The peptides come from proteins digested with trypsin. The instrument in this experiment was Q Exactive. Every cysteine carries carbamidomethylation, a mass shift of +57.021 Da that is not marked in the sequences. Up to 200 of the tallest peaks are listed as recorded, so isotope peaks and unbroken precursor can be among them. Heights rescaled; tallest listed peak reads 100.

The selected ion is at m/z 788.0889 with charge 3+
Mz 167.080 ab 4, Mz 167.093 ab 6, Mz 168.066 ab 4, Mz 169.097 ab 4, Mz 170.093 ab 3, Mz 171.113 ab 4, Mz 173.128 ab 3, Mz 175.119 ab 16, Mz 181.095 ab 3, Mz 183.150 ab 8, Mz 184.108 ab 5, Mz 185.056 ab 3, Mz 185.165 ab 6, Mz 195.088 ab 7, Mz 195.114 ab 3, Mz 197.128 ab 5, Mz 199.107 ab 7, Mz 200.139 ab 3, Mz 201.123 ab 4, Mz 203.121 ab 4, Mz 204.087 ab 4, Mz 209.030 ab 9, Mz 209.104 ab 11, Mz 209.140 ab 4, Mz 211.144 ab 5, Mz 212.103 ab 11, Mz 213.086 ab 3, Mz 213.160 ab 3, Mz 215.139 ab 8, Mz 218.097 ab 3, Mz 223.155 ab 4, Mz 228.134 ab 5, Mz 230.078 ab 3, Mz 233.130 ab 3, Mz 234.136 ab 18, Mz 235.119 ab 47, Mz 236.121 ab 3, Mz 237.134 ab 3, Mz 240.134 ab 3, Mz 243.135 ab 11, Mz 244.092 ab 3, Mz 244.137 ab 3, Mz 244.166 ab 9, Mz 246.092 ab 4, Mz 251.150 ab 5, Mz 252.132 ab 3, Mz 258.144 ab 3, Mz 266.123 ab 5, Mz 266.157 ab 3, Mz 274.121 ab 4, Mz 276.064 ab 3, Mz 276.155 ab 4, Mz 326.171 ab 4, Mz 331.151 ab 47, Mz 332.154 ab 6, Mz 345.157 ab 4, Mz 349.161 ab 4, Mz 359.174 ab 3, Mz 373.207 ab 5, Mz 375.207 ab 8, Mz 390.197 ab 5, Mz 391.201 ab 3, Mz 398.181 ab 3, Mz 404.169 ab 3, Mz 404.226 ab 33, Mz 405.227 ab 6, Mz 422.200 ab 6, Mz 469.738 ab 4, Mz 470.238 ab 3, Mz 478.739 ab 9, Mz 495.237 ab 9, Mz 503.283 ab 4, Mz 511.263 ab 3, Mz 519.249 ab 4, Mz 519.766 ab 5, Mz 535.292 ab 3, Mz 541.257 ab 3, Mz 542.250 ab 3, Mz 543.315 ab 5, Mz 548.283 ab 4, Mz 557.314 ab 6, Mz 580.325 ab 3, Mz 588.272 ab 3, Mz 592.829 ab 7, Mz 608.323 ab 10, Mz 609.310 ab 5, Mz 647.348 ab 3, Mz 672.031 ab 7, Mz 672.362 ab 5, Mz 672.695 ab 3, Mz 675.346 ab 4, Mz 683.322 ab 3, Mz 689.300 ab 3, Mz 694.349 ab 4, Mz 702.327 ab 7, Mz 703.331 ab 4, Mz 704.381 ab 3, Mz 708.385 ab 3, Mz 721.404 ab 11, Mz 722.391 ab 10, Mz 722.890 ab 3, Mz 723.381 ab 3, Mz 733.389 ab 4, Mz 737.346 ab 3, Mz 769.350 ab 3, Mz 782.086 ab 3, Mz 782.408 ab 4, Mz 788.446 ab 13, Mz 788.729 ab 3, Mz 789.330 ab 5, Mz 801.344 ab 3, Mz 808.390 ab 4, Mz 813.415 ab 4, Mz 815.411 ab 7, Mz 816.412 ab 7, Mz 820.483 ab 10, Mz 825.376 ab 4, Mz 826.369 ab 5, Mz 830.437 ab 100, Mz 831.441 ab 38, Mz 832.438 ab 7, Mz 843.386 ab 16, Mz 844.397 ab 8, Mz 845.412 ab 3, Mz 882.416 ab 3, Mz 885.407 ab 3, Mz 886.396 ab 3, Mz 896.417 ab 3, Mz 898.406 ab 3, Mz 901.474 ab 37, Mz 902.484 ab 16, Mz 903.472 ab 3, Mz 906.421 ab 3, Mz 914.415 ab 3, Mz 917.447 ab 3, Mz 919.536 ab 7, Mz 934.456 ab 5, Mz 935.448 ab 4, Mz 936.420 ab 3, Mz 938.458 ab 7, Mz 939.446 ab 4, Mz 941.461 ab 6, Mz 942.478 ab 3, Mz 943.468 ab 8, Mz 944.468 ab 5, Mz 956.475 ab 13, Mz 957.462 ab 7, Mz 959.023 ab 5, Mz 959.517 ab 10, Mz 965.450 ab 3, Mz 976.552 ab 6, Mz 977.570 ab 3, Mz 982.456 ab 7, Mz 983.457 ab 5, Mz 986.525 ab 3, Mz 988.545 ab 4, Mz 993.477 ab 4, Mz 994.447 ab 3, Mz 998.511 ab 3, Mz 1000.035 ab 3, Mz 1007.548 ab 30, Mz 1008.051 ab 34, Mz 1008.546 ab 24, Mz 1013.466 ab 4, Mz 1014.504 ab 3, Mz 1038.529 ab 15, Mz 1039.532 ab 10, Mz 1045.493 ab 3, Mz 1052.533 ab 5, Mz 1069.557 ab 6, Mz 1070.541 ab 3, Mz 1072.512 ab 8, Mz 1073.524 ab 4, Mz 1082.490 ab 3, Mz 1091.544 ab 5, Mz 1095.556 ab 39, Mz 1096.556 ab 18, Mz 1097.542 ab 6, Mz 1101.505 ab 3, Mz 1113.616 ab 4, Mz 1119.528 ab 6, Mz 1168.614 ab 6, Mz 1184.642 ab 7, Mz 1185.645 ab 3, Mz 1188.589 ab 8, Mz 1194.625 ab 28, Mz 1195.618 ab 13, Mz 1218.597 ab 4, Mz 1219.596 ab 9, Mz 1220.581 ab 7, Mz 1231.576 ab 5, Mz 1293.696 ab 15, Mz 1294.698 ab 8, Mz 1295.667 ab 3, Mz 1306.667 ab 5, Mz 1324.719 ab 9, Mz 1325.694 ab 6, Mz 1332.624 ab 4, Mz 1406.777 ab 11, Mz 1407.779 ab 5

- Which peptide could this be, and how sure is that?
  {"HPNPPWNILVVGHAPTLDAASR": "99%"}

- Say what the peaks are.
  y1 at 175.119, y4 at 404.226, y5 at 519.249, y7 at 733.389, y8 at 830.437, y9 at 901.474, y10 at 1038.529, y10^2+ at 519.766, y11 at 1095.556, y11^2+ at 548.283, y12 at 1194.625, y13 at 1293.696, y13^2+ at 647.348, y14 at 1406.777, y18^2+ at 959.023, y19^2+ at 1007.548, y19^3+ at 672.031, b2 at 235.119, b3 at 349.161, b7 at 843.386, b7^2+ at 422.200, b8 at 956.475, b8^2+ at 478.739, b9 at 1069.557, b12 at 1324.719, y8-NH3 at 813.415, y10-NH3^2+ at 511.263, b3-H2O at 331.151, b7-H2O at 825.376, b7-NH3 at 826.369, b8-H2O at 938.458, b8-NH3 at 939.446, b8-H2O^2+ at 469.738, b9-NH3 at 1052.533, b13-H2O^2+ at 722.391, parent-H2O^3+ at 782.086, parent-NH3^3+ at 782.408, GH-CO internal at 167.093, AP internal at 169.097, PT-CO internal at 171.113, PT-H2O internal at 181.095, PN-CO internal at 184.108, LV-CO internal at 185.165, GH internal at 195.088, PP internal at 195.114, TL-H2O internal at 197.128, PT internal at 199.107, NI-CO internal at 200.139, HA internal at 209.104, PN internal at 212.103, LV internal at 213.160, TL internal at 215.139, NI internal at 228.134, GHA internal at 266.123, PWN internal at 398.181, NPPW internal at 495.237, PPWNI internal at 608.323, PPWNIL internal at 721.404, b2 M+1 at 236.121, b3-H2O M+1 at 332.154, y4 M+1 at 405.227, b8-H2O^2+ M+1 at 470.238, y19^3+ M+1 at 672.362, y19^3+ M+2 at 672.695, b13-H2O^2+ M+1 at 722.890, y8 M+1 at 831.441, y8 M+2 at 832.438, b7 M+1 at 844.397, y9 M+1 at 902.484, y18^2+ M+1 at 959.517, y19^2+ M+1 at 1008.051, y19^2+ M+2 at 1008.546, y10 M+1 at 1039.532, y11 M+1 at 1096.556, y12 M+1 at 1195.618, y13 M+1 at 1294.698, y14 M+1 at 1407.779